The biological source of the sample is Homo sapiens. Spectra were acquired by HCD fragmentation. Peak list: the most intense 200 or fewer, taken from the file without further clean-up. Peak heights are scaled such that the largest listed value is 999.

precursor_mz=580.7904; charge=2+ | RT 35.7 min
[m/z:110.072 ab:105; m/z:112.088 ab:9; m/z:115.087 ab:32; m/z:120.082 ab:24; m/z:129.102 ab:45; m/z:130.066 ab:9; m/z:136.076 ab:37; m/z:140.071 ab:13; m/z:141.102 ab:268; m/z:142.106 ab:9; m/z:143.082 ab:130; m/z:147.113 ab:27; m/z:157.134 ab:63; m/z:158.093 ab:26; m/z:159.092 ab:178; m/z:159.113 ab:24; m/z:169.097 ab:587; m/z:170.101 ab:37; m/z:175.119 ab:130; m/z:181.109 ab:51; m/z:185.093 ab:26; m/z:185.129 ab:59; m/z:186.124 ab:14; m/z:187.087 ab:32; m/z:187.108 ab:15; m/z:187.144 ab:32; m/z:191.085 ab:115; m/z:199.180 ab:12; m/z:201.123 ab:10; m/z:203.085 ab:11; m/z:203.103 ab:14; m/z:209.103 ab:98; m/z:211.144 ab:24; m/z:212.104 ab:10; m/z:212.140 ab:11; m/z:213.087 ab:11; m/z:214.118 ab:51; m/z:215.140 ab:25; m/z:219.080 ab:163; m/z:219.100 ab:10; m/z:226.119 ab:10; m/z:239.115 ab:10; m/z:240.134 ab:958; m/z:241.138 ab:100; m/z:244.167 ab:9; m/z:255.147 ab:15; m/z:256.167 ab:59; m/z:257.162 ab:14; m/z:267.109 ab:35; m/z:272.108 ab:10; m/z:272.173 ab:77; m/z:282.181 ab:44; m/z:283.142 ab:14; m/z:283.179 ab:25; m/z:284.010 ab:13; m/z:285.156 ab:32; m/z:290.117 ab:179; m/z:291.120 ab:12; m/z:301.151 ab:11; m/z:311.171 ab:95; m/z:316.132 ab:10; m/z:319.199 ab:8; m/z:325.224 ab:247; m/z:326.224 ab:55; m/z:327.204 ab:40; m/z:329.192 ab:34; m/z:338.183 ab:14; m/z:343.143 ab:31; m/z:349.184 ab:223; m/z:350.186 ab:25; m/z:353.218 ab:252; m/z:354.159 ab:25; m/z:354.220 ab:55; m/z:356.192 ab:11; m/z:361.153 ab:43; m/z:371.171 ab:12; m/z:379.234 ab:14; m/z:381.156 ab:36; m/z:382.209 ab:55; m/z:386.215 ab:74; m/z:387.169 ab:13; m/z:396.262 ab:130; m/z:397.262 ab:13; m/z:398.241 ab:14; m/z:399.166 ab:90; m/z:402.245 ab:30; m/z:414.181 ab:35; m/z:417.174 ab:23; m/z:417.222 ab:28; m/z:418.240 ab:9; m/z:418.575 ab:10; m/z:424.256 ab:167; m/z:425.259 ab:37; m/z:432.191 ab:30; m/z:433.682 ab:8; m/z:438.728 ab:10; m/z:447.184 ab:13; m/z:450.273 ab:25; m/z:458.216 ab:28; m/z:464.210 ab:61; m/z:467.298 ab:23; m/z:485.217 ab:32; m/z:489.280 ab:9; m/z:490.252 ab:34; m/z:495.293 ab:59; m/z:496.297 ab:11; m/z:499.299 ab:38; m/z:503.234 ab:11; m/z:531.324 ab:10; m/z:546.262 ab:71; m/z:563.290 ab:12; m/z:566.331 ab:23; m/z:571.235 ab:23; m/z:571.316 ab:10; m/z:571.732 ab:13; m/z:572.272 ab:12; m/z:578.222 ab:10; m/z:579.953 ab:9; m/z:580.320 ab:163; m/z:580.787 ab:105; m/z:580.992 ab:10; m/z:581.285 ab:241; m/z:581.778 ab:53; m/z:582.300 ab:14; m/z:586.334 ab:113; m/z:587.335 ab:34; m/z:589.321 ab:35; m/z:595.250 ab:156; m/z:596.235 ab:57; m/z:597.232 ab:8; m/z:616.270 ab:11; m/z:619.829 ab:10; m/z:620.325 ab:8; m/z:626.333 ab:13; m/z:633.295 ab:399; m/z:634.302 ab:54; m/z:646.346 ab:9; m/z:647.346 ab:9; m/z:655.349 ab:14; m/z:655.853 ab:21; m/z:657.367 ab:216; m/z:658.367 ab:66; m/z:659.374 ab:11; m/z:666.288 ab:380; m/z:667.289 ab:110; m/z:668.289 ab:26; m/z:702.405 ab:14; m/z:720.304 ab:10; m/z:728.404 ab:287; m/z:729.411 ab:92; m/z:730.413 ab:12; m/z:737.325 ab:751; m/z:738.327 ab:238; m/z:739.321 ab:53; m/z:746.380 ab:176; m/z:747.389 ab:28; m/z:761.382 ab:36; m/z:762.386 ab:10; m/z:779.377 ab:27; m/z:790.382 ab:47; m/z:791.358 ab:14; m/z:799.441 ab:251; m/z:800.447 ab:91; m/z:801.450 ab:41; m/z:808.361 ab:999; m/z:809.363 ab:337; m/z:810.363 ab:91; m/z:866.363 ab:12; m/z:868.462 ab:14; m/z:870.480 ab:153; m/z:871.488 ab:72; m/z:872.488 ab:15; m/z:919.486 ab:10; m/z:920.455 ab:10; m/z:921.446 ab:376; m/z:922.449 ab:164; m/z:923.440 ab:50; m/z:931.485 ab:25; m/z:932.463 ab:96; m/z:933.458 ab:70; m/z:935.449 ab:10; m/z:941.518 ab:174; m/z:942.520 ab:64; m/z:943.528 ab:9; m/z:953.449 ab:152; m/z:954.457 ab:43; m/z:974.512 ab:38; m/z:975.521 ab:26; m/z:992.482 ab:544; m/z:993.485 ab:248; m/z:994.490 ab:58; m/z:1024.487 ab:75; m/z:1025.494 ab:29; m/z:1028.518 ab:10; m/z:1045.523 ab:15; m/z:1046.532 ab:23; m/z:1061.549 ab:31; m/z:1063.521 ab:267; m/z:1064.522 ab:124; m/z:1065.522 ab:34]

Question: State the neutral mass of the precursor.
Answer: 1159.566 Da, found by subtracting 1.00728 from the m/z and multiplying the difference by 2.

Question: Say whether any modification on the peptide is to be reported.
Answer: None to report.

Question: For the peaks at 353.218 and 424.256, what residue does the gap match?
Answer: The spacing of 71.038 matches alanine (A), whose residue mass is 71.037.

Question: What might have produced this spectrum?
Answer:
- PAALAAAMDSSR (0.99)

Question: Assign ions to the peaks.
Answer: y8 808.361 | b3 240.134 | y7 737.325 | b2 169.097 | y10 992.482 | y6 666.288 | y9 921.446 | y8 M+1 809.363 | a2 141.102 | y11 1063.521 | b4 353.218 | y10 M+1 993.485 | a4 325.224 | y7 M+1 738.327 | y3 349.184 | b5 424.256 | y9 M+1 922.449 | y5 595.250 | a5 396.262 | int AA 143.082 | y1 175.119 | y11 M+1 1064.522 | y6 M+1 667.289 | p^2 580.787 | b3 M+1 241.138 | y8 M+2 810.363 | int AL-28 157.134 | y4 464.210 | b6 495.293 | int AAL 256.167 | int AL 185.129 | y10 M+2 994.490 | a4 M+1 326.224 | b4 M+1 354.220 | int AAA 214.118 | int AALA 327.204 | b2 M+1 170.101 | b5 M+1 425.259 | y11 M+2 1065.522 | int AA-28 115.087 | y6 M+2 668.289 | y1-17 158.093 | y3 M+1 350.186 | a6 467.298 | b7 566.331 | y4-17 447.184 | a5 M+1 397.262 | p-17^2 572.272 | int AM 203.085 | a3 212.140 | b6 M+1 496.297 | y7-17 720.304 | y5-17 578.222 | a2 M+1 142.106 | Imm-R-17 112.088